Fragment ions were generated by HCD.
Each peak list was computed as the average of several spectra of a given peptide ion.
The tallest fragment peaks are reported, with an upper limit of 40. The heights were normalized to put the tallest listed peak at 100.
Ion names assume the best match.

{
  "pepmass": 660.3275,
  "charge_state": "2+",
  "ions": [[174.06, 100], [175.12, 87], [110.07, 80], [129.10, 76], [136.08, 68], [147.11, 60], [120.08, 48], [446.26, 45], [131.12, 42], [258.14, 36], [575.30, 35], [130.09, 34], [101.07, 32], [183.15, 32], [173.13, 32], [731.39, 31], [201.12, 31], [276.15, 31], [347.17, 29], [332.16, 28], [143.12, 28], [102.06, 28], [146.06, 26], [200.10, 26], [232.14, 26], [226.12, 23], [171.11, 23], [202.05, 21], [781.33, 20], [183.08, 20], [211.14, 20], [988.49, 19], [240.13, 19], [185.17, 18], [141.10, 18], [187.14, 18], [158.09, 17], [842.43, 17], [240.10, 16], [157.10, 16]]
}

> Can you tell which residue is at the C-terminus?
Lysine [K].

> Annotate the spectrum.
- 147.11: y1
- 276.15: y2
- 446.26: y4
- 575.30: y5
- 731.39: y7
- 988.49: y9
- 332.16: b2
- 129.10: y1-H2O
- 130.09: y1-NH3
- 258.14: y2-H2O
- 842.43: y8-NH3
- 101.07: imm Q
- 102.06: imm E

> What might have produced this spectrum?
LW(diox)EQGVEGIEK, 99%

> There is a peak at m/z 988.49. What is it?
The peak at m/z 988.49 comes from y9, that is, the last 9 residues (EQGVEGIEK), charge 1+.